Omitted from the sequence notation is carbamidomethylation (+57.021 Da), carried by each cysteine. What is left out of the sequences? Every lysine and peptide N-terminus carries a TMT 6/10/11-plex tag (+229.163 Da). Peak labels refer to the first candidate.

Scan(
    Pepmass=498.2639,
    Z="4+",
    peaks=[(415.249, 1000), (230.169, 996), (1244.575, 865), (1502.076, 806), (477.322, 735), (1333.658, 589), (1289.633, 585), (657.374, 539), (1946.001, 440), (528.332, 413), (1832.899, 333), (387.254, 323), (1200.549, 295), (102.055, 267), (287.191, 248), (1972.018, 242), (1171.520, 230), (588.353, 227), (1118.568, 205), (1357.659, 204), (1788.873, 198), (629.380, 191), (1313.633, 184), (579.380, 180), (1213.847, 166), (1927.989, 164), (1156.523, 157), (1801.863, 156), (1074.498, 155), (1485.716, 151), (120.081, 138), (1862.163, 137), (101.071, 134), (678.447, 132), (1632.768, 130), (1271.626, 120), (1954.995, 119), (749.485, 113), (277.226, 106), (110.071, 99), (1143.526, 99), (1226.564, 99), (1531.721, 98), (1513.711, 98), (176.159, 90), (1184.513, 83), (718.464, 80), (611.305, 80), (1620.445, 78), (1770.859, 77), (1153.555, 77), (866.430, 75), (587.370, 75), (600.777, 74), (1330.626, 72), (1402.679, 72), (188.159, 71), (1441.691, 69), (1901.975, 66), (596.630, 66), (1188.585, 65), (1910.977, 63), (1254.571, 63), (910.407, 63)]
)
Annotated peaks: nothing assigned
Sequences that fit: unassigned
Neutral mass: 1989.026 Da

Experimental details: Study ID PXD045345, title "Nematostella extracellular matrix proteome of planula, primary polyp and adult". The sample was sourced from Nematostella vectensis. Conditions of this sample: material: decellularized mesoglea (extracellular matrix). Enzymatic digestion was performed using trypsin. The mass spectrometer used for acquisition was Q Exactive.